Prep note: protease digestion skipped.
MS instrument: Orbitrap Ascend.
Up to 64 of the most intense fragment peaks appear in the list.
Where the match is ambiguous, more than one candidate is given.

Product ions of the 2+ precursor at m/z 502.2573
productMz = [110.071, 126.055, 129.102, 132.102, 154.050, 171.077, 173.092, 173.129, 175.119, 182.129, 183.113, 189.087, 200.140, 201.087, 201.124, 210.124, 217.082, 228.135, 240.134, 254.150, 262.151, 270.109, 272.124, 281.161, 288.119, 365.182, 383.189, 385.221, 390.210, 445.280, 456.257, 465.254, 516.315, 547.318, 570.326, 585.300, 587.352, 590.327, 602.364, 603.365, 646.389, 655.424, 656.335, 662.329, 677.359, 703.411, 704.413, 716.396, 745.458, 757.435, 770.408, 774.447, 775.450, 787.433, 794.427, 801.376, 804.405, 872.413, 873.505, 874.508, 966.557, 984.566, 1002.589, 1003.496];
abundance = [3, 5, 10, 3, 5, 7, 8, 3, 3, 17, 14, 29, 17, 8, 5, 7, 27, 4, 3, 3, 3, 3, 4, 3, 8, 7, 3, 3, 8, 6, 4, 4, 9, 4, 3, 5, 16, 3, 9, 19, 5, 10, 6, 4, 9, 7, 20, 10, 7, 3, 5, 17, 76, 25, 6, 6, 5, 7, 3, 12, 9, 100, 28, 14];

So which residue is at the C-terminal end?
That is leucine or isoleucine (L/I).

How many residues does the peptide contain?
The peptide is 10 residues long.

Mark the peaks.
132.102  y1
445.280  y4
516.315  y5
587.352  y6
716.396  y7
787.433  y8
217.082  b2
288.119  b3
801.376  b8
872.413  b9
570.326  y6-NH3
770.408  y8-NH3
270.109  b3-H2O
189.087  a2
272.124  int. AEA
385.221  int. AAKN

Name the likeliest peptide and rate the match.
SEAEAAKNAL
Confidence: 0.99
Close rivals: nothing close
Probably mixed in: QVATVIQSR, charge 2, m/z 501.29; its peaks: y1 175.119, b2 228.135, y2 262.151, y3 390.210, y5 602.364, y6 703.411, y7 774.447